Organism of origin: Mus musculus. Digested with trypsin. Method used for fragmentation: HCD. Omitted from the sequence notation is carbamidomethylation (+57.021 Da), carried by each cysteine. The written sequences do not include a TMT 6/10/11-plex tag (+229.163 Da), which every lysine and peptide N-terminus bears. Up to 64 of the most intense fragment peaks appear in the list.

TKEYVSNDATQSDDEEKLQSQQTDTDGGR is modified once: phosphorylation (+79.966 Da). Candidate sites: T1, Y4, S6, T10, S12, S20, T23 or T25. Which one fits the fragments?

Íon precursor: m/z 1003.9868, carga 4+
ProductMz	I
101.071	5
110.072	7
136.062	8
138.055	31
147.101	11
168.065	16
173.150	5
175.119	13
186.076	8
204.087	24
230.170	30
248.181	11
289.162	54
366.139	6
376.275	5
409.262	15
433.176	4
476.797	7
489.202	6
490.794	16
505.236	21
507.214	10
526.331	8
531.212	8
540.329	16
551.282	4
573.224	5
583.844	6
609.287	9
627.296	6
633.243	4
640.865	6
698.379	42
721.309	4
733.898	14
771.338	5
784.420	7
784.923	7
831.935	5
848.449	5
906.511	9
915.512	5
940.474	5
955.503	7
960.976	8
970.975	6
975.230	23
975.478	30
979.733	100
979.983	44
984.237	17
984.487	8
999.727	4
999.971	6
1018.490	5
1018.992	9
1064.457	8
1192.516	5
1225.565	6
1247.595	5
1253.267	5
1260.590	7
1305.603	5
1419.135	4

When tested against b10++ at 784.420 and b11++ at 848.449, the placement at S12 holds and the placement at T10 does not. b8++ at 698.379, b9++ at 733.898 and b10++ at 784.420 will fit S12 but will not fit S6. S12 fits b4++ at 490.794, b5++ at 540.329 and b8++ at 698.379; the alternative, Y4, fails to. Site = S12; peptide = TKEYVSNDATQS(ph)DDEEKLQSQQTDTDGGR.

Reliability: 95%
Fragment annotation:
y1	175.119
y3	289.162
y5	505.236
y7	721.309
y10	1064.457
y11	1192.516
y12	1305.603
y13++	831.935
y15++	960.976
y16++	1018.490
b3++	409.262
b4++	490.794
b5++	540.329
b6++	583.844
b7++	640.865
b8++	698.379
b9++	733.898
b10++	784.420
b11++	848.449
y21-H3PO4++	1260.590
b13-H3PO4++	940.474
parent-NH3++++	999.727
imm Q	101.071
cleaved tag	230.170
b10++ isotope	784.923
parent-NH3++++ isotope	999.971
y16++ isotope	1018.992